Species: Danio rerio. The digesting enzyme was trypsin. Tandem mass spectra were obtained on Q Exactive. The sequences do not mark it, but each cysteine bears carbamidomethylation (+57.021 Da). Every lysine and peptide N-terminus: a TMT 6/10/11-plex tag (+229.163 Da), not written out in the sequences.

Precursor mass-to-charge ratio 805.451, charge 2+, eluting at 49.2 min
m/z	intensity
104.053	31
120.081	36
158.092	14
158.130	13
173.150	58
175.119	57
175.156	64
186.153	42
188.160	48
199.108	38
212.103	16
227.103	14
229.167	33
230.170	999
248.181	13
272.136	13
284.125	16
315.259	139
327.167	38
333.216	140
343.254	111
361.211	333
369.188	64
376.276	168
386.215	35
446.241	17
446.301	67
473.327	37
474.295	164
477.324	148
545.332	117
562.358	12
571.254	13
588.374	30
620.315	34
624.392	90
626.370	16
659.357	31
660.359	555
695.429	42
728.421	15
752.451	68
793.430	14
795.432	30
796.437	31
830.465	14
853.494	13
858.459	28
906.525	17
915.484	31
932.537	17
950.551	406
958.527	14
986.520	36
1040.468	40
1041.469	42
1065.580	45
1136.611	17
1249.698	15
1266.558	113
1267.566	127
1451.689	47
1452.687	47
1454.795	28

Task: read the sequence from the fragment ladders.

Precursor m/z 805.451, charge 2+, neutral mass 1608.887 Da.

The y series goes from the C-terminus, and its starting value is water plus a proton (19.018):
y1 376.276: +357.258 = K(+229.16)
y2 477.324: +101.048 = T
y3 624.392: +147.068 = F
y4 695.429: +71.037 = A
y5 752.451: +57.022 = G
y6 853.494: +101.043 = T
y7 950.551: +97.057 = P
y8 1065.580: +115.029 = D
y9 1136.611: +71.031 = A
y10 1249.698: +113.087 = L/I
Last y ion to whole peptide (MH+): 360.20 = M with the terminal +229.16

b series | from N-terminus | start H+ (1.007):
b1 361.211: +360.204 = M with the terminal +229.16
b2 474.295: +113.084 = L/I
b3 545.332: +71.037 = A
b4 660.359: +115.027 = D
b6 858.459: +198.100 = a mass that would fit P + T
b7 915.484: +57.025 = G
b8 986.520: +71.036 = A
Delta (MH+ - H2O - last b): 605.36 = residues left unassigned

Spectrum assigned to MLADPTGAFTK (calc. 1608.895 Da). The masses do not tell L from I, so that choice is not read from the ladders.

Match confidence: 99%
Fragment assignments:
104.05: imm(M)
120.08: imm(F)
199.11: int(PT)
230.17: cleaved tag
284.13: int(ADP)
327.17: int(PTGA)
333.22: a1
361.21: b1
376.28: y1
446.30: a2
474.30: b2
477.32: y2
545.33: b3
624.39: y3
660.36: b4
695.43: y4
752.45: y5
830.47: a6
853.49: y6
858.46: b6
915.48: b7
932.54: y7-H2O
950.55: y7
958.53: a8
986.52: b8
1065.58: y8
1136.61: y9
1249.70: y10
Probably mixed in: LPEGTMMSFPNR (2+), giving y1 175.12, y3 386.22, y5 620.32, b4 626.37, y9 1040.47, y11 1266.56